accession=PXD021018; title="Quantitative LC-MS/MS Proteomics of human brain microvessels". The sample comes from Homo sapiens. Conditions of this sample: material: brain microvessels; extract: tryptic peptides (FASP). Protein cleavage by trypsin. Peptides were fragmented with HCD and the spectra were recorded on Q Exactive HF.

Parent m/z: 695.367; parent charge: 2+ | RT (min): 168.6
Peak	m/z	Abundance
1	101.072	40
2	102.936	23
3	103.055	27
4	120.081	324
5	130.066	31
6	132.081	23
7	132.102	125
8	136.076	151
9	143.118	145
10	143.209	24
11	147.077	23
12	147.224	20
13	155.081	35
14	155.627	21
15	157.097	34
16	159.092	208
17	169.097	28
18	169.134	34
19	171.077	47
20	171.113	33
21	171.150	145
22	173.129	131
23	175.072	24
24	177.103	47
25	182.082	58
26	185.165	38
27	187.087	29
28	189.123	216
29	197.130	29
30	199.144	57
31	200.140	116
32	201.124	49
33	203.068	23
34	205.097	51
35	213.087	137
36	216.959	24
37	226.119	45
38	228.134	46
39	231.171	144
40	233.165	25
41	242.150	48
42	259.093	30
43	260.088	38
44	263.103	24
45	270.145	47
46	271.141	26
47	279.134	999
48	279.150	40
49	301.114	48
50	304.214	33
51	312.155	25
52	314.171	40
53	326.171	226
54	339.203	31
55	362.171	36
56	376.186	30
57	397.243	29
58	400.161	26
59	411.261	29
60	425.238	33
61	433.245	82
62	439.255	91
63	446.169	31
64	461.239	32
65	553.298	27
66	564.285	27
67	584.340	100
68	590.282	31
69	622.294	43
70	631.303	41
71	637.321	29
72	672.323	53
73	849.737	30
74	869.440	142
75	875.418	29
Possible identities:
#1 VVDFIDEGVNIGL - moderate
Neutral mass: 1388.719 Da
Annotated peaks:
m/z 120.081: F immonium
m/z 189.123: y2
m/z 171.150: a2
m/z 132.102: y1
m/z 433.245: a4
m/z 199.144: b2
m/z 314.171: b3
m/z 171.113: y2-H2O
m/z 461.239: b4
m/z 875.418: b8